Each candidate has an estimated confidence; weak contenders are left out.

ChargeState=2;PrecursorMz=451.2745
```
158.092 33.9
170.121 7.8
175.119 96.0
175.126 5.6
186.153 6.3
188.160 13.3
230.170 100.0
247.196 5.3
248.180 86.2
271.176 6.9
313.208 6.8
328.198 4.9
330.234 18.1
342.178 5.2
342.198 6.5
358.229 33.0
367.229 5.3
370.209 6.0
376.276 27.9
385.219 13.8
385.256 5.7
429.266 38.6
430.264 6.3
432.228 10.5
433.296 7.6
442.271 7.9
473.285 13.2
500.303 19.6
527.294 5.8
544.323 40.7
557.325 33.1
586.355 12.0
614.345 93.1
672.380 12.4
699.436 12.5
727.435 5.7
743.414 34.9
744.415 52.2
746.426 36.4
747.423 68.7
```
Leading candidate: [TMT6plex]-QAAGGLR
Match probability: 98%
Alternative assignments: none
Molecular formula: C35[13C]4H69N12[15N]O11; Share of listed intensity explained: 59%; Bond coverage: 6 of 6; Precursor neutral mass: 900.534 Da; Order not shown by the fragments: none
Assignments:
```
158.092 33.9 = y1-NH3
170.121 7.8 = ?
175.119 96.0 = y1
175.126 5.6 = ?
186.153 6.3 = ?
188.160 13.3 = ?
230.170 100.0 = intact tag
247.196 5.3 = ?
248.180 86.2 = ?
271.176 6.9 = y2-NH3
313.208 6.8 = ?
328.198 4.9 = y3-NH3
330.234 18.1 = a1
342.178 5.2 = ?
342.198 6.5 = ?
358.229 33.0 = b1
367.229 5.3 = ?
370.209 6.0 = ?
376.276 27.9 = ?
385.219 13.8 = y4-NH3
385.256 5.7 = ?
429.266 38.6 = b2
430.264 6.3 = ?
432.228 10.5 = ?
433.296 7.6 = ?
442.271 7.9 = precursor-H2O++
473.285 13.2 = y5
500.303 19.6 = b3
527.294 5.8 = y6-NH3
544.323 40.7 = y6
557.325 33.1 = b4
586.355 12.0 = a5
614.345 93.1 = b5
672.380 12.4 = ?
699.436 12.5 = a6
727.435 5.7 = b6
743.414 34.9 = ?
744.415 52.2 = ?
746.426 36.4 = ?
747.423 68.7 = ?
```

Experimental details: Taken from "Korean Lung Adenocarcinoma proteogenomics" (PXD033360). Sample: Homo sapiens. Sample details: material: lung tissue; clinical group: never-smoker lung adenocarcinoma without EGFR or ALK alteration; extract: tryptic peptides, high-pH reversed-phase fraction, global proteome; fraction: 5. Digestion of the proteins employed trypsin. Fragmentation was carried out by HCD, with Q Exactive as the instrument.